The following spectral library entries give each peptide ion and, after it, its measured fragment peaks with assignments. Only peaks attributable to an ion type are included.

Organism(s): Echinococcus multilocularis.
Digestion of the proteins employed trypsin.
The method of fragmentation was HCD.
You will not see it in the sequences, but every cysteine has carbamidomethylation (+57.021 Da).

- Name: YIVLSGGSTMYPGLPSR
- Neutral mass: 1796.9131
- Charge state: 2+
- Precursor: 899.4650
Peak	M/Z	rel. int.	Ion
1	136.076	35	Y immonium
2	173.129	2	int(LS-CO)
3	175.119	10	y1
4	183.112	4	int(LS-H2O)
5	185.092	2	int(PS)
6	185.165	13	int(IV-CO)
7	201.123	6	int(LS)
8	213.160	13	int(IV)
9	249.160	81	a2
10	277.155	100	b2
11	282.181	3	int(VLS-H2O)
12	300.192	5	int(VLS)
13	342.177	8	y3-NH3
14	359.204	36	y3
15	376.224	29	b3
16	472.282	2	y4
17	489.308	2	b4
18	529.310	3	y5
19	609.335	5	y6-NH3
20	626.362	64	y6
21	789.427	20	y7
22	920.464	12	y8
23	1021.506	11	y9
24	1108.544	10	y10
25	1165.567	14	y11
26	1222.586	35	y12
27	1309.621	45	y13
28	1422.704	21	y14
29	1521.763	8	y15
$$$$
Probability correct: 99%

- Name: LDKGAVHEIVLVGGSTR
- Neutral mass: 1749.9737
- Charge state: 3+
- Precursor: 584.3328
Peak	M/Z	rel. int.	Ion
1	129.103	55	int(VG-CO)
2	157.097	14	int(VG)
3	175.119	29	y1
4	201.123	14	a2
5	229.119	15	b2
6	267.108	11	int(HE)
7	361.204	29	b7²⁺
8	420.221	17	y4
9	425.724	53	b8²⁺
10	477.240	100	y5
11	482.268	29	b9²⁺
12	531.802	9	b10²⁺
13	576.311	62	y6
14	689.394	65	y7
15	721.400	14	b7
16	788.462	47	y8
17	901.541	23	y9
18	1030.586	21	y10
$$$$
Probability correct: 99%

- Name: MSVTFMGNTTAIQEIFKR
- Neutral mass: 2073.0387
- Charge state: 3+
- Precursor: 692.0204
Peak	M/Z	rel. int.	Ion
1	159.112	26	int(SV-CO)
2	173.128	18	int(VT-CO)
3	175.119	62	y1
4	183.113	12	int(VT-H2O)
5	187.107	13	int(SV)
6	191.085	59	a2
7	201.069	64	b2-H2O
8	201.123	25	int(VT)
9	216.098	9	int(NT)
10	219.080	62	b2
11	221.128	66	int(TF-CO)
12	231.113	8	int(TF-H2O)
13	249.123	47	int(TF)
14	251.122	26	int(FM-CO)
15	255.108	7	int(GNT-H2O)
16	270.145	25	int(SVT-H2O)
17	273.120	9	int(GNT)
18	279.115	14	int(FM)
19	288.156	23	int(SVT)
20	300.137	67	b3-H2O
21	303.111	15	int(MGN)
22	303.216	16	y2
23	318.147	13	b3
24	401.184	13	b4-H2O
25	404.159	10	int(MGNT)
26	419.193	11	b4
27	450.281	40	y3
28	548.254	7	b5-H2O
29	553.321	10	y9²⁺
30	563.366	26	y4
31	603.843	11	y10²⁺
32	660.859	9	y11²⁺
33	680.862	8	y12-NH3²⁺
34	689.379	29	y12²⁺
35	746.384	16	y13-NH3²⁺
36	754.894	34	y13²⁺
37	803.441	11	y6-NH3
38	819.916	8	y14-NH3²⁺
39	820.468	100	y6
40	828.432	22	y14²⁺
41	878.962	20	y15²⁺
42	933.550	70	y7
43	1004.589	87	y8
44	1105.637	63	y9
45	1206.682	30	y10
46	1377.753	51	y12
$$$$
Probability correct: 99%

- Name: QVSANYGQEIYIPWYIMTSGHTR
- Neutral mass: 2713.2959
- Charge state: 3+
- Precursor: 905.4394
Peak	M/Z	rel. int.	Ion
1	186.087	6	int(AN)
2	200.139	21	a2
3	228.134	7	b2
4	249.161	9	int(IY-CO)
5	256.144	18	int(PW-CO)
6	258.108	4	int(QE)
7	273.120	9	int(SAN)
8	276.167	4	y2
9	277.154	5	int(IY)
10	284.139	38	int(PW)
11	298.139	6	b3-NH3
12	315.129	6	int(GQE)
13	315.165	5	b3
14	349.148	5	int(ANY)
15	369.178	4	b4-NH3
16	447.203	22	int(PWY)
17	470.246	7	y4
18	478.190	4	int(YGQE)
19	483.221	6	b5-NH3
20	500.246	3	b5
21	557.279	9	y5
22	560.284	5	int(YIPW)
23	645.296	4	b6-H2O
24	646.288	16	b6-NH3
25	658.326	24	y6
26	663.308	4	b6
27	674.829	14	y11²⁺
28	789.367	37	y7
29	902.451	37	y8
30	959.415	11	b9-H2O
31	960.410	15	b9-NH3
32	977.434	15	b9
33	1065.515	34	y9
34	1072.510	10	b10-H2O
35	1251.593	11	y10
36	1331.613	8	y11-NH3
37	1348.645	100	y11
38	1461.724	6	y12
$$$$
Probability correct: 99%

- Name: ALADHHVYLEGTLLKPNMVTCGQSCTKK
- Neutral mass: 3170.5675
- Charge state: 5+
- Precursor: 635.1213
Peak	M/Z	rel. int.	Ion
1	230.151	16	int(TK)
2	242.186	18	int(LK)
3	243.133	10	int(LE)
4	249.160	25	int(YL-CO)
5	254.151	19	int(GTL-H2O)
6	262.086	12	int(TC)
7	272.160	15	int(GTL)
8	275.208	11	y2
9	277.152	13	int(YL)
10	324.132	16	int(ADH)
11	343.143	34	int(PNM)
12	372.694	15	b7²⁺
13	376.256	13	y3
14	404.705	17	y7²⁺
15	454.224	41	b8²⁺
16	461.190	21	int(ADHH)
17	471.238	20	int(KPNM)
18	484.719	15	y8²⁺
19	510.769	21	b9²⁺
20	535.243	24	y9²⁺
21	536.290	19	y4
22	575.288	17	b10²⁺
23	617.316	13	a6
24	623.317	55	y5
25	645.313	77	b6
26	654.325	13	b12²⁺
27	744.380	38	b7
28	751.379	13	y6
29	755.842	64	y13²⁺
30	808.398	81	y7
31	811.378	11	y14-NH3²⁺
32	819.889	20	y14²⁺
33	907.453	28	b8
34	966.467	10	b26³⁺
35	968.429	61	y8
36	1002.517	9	b18²⁺
37	1012.011	14	y18²⁺
38	1052.459	16	y9-NH3
39	1069.478	100	y9
40	1076.528	11	y19²⁺
41	1510.685	26	y13
$$$$
Probability correct: 99%